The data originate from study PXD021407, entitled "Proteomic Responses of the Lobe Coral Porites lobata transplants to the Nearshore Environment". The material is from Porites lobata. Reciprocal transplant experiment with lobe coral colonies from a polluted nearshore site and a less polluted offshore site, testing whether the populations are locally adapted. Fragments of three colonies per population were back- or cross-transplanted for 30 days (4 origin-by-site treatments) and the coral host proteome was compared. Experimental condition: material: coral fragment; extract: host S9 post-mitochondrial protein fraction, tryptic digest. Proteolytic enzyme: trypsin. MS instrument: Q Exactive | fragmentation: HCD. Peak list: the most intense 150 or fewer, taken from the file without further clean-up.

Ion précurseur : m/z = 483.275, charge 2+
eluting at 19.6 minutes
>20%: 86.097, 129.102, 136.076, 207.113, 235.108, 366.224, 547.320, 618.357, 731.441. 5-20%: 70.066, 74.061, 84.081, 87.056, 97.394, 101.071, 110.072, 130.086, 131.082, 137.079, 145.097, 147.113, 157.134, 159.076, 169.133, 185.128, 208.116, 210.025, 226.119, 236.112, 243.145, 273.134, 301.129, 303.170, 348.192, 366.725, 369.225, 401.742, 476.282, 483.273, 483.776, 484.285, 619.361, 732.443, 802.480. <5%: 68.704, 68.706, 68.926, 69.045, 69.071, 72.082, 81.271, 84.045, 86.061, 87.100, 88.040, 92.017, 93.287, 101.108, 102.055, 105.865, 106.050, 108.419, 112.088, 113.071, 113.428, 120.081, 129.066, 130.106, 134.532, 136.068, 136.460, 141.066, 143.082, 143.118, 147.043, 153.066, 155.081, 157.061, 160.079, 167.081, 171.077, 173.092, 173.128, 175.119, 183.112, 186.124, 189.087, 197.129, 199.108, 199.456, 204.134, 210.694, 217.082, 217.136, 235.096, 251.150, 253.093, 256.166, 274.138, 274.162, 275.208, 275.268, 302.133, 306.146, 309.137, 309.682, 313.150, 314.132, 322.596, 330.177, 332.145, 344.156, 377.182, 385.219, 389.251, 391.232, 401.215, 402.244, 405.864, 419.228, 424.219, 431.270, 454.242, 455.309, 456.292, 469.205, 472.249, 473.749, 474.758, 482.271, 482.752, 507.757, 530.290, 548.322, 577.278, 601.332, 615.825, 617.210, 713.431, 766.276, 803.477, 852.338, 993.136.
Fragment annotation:
ion	m/z
y1 +K	147.113
y2 +K	275.208
y3 +N	389.251
y4 +S	476.282
y5 +A	547.320
y5²⁺	274.162
y6 +A	618.357
y6²⁺	309.682
y7 +I	731.441
y7²⁺	366.224
y8 +A	802.480
y8²⁺	401.742
b2 +YA	235.108
b3 +I	348.192
b4 +A	419.228
y1-H2O	129.102
y1-NH3	130.086
y5-NH3	530.290
y6-NH3	601.332
y7-H2O	713.431
b4-H2O	401.215
a2	207.113
a4	391.232
p-NH3²⁺	474.758
p²⁺	483.273
internal-AS-CO	131.082
internal-AS-H2O	141.066
internal-AA	143.082
internal-AI-CO	157.134
internal-AS	159.076
internal-AI	185.128
internal-NK	243.145
internal-AIA	256.166
internal-SNK	330.177
internal-AASN	344.156
imm(K-NH3)	84.081
imm(L/I)	86.097
imm(N)	87.056
imm(K)	101.108
imm(Y)	136.076
imm(L/I) M+1	87.100
y1-H2O M+1	130.106
imm(Y) M+1	137.079
internal-AS M+1	160.079
a2 M+1	208.116
b2 M+1	236.112
y7²⁺ M+1	366.725
y8²⁺ M+1	402.244
p²⁺ M+1	483.776
y5 M+1	548.322
y6 M+1	619.361
y7 M+1	732.443
y8 M+1	803.477
Shortlist:
#1 YAIAASNKK | confident, 99%
PTMs: none | Formula: C43H72N12O13 | Intensity explained: 78% | Backbone bonds with an ion: 8 of 8 | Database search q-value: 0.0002 | Source protein: Fascin-like domain-containing protein (PLOB_00005541, A0ABN8QFW9) | Protein positions: 191-199 | Neutral mass: 964.535 Da | Order not shown by the fragments: none